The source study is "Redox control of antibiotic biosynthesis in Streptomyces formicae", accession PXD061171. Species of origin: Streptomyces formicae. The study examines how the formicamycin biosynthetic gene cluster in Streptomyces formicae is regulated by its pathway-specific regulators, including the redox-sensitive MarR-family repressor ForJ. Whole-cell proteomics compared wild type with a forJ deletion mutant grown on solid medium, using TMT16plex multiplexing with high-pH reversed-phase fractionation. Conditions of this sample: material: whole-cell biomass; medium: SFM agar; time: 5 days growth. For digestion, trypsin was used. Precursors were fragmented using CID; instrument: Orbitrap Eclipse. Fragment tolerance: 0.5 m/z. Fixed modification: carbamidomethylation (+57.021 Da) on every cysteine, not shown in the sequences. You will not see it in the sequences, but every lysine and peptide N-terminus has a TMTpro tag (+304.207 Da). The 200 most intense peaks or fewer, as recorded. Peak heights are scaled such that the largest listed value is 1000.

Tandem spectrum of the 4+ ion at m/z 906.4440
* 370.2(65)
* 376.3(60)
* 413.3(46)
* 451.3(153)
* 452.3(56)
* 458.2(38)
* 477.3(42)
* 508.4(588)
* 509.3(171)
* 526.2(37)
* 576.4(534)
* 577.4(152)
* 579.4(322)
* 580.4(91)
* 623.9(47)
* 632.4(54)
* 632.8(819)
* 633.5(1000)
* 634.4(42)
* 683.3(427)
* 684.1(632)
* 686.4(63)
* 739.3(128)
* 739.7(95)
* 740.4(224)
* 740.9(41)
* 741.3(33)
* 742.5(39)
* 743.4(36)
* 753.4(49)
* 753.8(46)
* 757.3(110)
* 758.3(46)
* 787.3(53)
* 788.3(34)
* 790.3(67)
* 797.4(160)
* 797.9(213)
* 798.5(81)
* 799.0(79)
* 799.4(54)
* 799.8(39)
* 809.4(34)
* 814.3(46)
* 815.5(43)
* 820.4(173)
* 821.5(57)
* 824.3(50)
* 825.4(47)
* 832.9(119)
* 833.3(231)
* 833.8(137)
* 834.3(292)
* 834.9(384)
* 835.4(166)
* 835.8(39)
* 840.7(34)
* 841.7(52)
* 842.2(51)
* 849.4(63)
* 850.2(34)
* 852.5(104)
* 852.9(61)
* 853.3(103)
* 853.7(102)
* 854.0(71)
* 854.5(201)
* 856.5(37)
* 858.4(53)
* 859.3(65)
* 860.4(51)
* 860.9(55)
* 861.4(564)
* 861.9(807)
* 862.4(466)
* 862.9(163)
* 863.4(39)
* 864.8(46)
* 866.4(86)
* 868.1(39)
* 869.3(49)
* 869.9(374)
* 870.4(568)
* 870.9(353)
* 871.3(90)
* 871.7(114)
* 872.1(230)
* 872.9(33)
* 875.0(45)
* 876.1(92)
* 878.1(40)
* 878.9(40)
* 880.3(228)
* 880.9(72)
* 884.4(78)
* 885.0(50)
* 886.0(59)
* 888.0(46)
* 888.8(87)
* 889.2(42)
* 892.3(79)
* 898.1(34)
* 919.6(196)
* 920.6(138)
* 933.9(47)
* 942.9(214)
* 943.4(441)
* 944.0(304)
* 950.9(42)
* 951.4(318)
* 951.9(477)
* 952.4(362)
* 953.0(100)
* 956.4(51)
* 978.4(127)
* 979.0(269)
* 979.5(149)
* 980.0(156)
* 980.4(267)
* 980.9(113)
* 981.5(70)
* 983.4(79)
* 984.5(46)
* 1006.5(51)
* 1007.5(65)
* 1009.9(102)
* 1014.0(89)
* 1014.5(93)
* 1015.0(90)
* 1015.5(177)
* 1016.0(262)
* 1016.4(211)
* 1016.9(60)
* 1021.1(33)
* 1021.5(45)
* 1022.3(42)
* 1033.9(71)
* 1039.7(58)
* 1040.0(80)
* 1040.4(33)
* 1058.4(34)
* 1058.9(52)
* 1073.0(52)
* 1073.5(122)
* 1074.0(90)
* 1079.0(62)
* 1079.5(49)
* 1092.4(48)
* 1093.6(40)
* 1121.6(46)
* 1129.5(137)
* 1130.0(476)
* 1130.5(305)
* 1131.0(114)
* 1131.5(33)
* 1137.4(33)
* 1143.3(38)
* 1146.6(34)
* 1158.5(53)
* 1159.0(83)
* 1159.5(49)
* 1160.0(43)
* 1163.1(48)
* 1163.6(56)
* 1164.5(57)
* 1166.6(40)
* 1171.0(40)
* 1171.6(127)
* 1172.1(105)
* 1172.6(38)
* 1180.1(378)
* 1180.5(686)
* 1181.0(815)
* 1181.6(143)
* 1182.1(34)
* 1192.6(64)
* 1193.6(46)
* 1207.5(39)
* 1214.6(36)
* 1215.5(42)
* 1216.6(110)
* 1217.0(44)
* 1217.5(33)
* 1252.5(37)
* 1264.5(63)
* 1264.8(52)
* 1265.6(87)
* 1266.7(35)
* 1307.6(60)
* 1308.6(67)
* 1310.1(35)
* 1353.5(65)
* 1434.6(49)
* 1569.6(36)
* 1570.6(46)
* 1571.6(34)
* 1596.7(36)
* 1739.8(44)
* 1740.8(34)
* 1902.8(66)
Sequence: ATVPFVSDADCEAAYGADLTPGEELCAGK, probability 99%
Calculated mass: 3621.7464 Da; Mass error: +0.1 ppm; From protein: Trypsin-like protease (KY5_1984c, A0A291Q5W9); Residues: 185-213; Organism: Streptomyces formicae; Observed mass: 3621.747 Da
Ion assignments:
y9++	632.8
y14++	861.9
b20++	1180.5
y2	508.4
b3	576.4
b15++	951.9
b19++	1130.0
y15++	943.4
y10++	683.3
b14++	869.9
y3	579.4
y16++	979.0
b16++	980.4
b17++	1016.0
b6	919.6
b5	820.4
y2 M+1	509.3
y12++	797.4
y1	451.3
b3 M+1	577.4
b6 M+1	920.6
y4	739.3
b18++	1073.5
y5	852.5
y3 M+1	580.4
y17++	1014.0
y19++	1159.0
b9	1192.6
b10	1307.6
b1	376.3
b5 M+1	821.5
y1 M+1	452.3
y9	1264.8
b9 M+1	1193.6
b8	1121.6
b2	477.3
b12	1596.7